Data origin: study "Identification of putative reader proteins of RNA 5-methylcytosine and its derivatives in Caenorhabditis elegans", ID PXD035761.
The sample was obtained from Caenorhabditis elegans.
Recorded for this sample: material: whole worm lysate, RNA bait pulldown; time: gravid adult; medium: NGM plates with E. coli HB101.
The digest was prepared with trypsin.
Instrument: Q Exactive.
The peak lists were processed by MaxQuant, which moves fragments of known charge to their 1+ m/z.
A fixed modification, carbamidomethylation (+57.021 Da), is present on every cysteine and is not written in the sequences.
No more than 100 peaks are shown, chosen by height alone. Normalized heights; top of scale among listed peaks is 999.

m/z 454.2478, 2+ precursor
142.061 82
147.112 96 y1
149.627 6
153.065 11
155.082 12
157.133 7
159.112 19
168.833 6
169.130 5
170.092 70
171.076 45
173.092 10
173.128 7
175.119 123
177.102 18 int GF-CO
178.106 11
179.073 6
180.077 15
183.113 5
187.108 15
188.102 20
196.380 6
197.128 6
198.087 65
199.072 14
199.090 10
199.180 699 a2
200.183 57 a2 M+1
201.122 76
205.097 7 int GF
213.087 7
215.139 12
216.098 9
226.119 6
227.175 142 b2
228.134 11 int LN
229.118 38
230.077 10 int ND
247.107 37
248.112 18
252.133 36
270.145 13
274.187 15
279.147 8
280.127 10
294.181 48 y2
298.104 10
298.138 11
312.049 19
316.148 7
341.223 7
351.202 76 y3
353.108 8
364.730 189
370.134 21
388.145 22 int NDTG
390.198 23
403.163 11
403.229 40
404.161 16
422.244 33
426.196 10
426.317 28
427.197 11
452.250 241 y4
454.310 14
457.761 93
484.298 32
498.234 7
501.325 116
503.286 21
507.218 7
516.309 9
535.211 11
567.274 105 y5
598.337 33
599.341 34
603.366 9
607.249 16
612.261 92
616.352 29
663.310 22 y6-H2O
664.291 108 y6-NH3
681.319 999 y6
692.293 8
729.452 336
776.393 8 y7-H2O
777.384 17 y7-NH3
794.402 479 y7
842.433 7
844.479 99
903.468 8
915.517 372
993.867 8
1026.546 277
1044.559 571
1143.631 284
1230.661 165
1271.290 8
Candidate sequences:
* LLNDTGFK (confident)
Modified residues: none
Molecular formula: C41H66N10O13
Theoretical neutral mass: 906.4811 Da
Precursor mass error: -0.0 ppm
Cleavages seen: 7 of 7
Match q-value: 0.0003
From protein: Cyclin-dependent kinase 11.1 (cdk-11.1, Q09437)
Measured neutral mass: 906.481 Da
Residues whose order the peaks leave open: none